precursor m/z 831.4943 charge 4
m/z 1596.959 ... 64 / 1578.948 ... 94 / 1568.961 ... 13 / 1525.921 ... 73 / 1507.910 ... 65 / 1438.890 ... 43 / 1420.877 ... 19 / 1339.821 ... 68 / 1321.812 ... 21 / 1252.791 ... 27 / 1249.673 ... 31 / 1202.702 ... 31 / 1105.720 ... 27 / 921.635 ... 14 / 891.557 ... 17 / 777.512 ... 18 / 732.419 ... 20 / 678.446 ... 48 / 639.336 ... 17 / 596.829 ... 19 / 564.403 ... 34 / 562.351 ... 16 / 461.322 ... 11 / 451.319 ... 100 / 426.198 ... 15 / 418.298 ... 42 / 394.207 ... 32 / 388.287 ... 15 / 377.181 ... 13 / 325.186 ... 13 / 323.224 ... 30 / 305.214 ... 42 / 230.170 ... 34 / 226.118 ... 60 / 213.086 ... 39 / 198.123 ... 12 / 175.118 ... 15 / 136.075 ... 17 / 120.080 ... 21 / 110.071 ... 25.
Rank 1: (+304.21)-IK(+304.21)APSFSVSAPQVSIPDVNVNLK(+304.21), 0.99
PTMs: a TMTpro tag on the N-terminus, a TMTpro tag on K2 and a TMTpro tag on K23
Formula: C133[13C]21H255N31[15N]6O42
Calculated monoisotopic mass: 3321.9482 Da
Bond coverage: 14 of 22
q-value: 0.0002
From protein: AHNAK nucleoprotein (Ahnak, E9Q616)
Position in protein: 4962-4984
Taxon: Mus musculus
Residues whose order the peaks leave open: K2-A3, P4-S5, P11-I15, P16-V18
Peak assignments:
ion	m/z
y1	451.319
y2	564.403
y3	678.446
y4	777.512
y5	891.557
y8	1202.702
b1	418.298
b3	921.635
b3++	461.322
b5	1105.720
b6	1252.791
b7	1339.821
b8	1438.890
b9	1525.921
b10	1596.959
b7-H2O	1321.812
b8-H2O	1420.877
b9-H2O	1507.910
b10-H2O	1578.948
a10	1568.961
int. PQ-CO	198.123
int. PD	213.086
int. PQ	226.118
int. PQV	325.186
int. PDVN	426.198
immonium F	120.080
cleaved tag	305.214

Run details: Sampled organism(s): Mus musculus. The proteins were cleaved with trypsin. Tandem mass spectra were obtained on Orbitrap Fusion Lumos.